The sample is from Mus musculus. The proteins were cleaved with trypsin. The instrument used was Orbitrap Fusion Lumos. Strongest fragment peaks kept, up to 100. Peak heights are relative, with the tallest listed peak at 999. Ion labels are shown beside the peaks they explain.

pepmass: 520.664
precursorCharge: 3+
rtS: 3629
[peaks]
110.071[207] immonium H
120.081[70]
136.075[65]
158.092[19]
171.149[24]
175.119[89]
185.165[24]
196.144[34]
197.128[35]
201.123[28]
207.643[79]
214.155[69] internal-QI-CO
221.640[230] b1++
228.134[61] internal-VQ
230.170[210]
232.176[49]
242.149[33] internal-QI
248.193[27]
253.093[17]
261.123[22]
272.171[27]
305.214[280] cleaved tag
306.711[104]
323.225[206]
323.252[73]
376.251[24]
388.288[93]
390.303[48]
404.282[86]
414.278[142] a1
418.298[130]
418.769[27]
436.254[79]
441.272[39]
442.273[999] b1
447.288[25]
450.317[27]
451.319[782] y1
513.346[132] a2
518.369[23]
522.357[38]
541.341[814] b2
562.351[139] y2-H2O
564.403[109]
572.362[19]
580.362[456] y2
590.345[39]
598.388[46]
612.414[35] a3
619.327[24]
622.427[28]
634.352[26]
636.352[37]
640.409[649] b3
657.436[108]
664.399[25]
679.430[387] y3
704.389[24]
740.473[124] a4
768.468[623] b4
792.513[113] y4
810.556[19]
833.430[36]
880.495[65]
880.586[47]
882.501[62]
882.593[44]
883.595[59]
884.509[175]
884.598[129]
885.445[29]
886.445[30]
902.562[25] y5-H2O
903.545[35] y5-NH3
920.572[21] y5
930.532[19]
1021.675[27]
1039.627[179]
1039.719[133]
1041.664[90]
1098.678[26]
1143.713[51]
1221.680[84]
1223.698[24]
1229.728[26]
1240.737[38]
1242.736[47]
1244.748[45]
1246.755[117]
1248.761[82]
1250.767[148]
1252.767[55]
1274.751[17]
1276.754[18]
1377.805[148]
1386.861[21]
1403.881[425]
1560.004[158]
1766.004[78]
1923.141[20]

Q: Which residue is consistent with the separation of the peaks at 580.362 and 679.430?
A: The match is valine (V): gap 99.068, residue mass 99.068.

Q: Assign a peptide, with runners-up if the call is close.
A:
1. (tmtpro)-HVVQIVEK(tmtpro) 0.99

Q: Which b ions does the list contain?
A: b1, b2, b3 and b4.